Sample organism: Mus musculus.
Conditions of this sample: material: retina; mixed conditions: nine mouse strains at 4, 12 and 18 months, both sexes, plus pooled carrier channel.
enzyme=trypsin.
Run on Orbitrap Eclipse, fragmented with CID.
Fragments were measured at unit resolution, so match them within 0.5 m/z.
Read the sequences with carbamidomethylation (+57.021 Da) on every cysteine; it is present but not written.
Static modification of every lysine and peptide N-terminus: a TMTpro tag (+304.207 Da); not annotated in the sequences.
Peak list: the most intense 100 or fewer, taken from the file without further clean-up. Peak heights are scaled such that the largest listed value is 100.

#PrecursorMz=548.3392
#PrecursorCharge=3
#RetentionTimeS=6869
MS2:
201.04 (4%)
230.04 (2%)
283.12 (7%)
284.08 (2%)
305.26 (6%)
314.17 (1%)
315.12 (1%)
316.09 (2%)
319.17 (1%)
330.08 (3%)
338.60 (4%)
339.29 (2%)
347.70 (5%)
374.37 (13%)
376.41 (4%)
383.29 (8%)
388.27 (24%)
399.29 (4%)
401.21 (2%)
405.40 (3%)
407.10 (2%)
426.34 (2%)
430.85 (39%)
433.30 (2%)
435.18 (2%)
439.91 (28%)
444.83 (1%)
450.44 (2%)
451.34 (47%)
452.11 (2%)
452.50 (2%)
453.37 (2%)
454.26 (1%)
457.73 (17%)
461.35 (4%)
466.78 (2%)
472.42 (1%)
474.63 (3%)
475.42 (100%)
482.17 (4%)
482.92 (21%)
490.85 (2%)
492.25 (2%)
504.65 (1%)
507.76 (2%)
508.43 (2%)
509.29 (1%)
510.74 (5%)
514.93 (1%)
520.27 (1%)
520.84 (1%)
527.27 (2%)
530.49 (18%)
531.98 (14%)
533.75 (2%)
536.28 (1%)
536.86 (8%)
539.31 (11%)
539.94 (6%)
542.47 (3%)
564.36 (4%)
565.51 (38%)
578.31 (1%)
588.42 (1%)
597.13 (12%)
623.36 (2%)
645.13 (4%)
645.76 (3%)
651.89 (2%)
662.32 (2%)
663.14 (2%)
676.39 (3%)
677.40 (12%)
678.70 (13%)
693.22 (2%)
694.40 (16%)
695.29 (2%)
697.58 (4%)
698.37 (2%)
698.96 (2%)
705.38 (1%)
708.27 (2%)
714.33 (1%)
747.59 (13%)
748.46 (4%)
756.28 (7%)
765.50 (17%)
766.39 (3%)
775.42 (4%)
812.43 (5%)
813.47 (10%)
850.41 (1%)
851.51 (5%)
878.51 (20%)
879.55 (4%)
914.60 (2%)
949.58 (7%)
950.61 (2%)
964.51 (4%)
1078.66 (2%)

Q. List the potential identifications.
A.
- FLLSLAENK, confident

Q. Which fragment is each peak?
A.
347.70	y3(2+)
374.37	b4-H2O(2+) or y4-H2O(2+)
430.85	b5-H2O(2+) or y5-H2O(2+)
439.91	y5(2+) or b5(2+)
451.34	y1
475.42	b6(2+)
565.51	y2 or b2
597.13	b8(2+)
676.39	y3-H2O
677.40	y3-NH3
694.40	y3
695.29	y3 13C
765.50	y4 or b4
878.51	y5 or b5
949.58	b6
950.61	b6 13C

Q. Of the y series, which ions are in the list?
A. y1 and y3.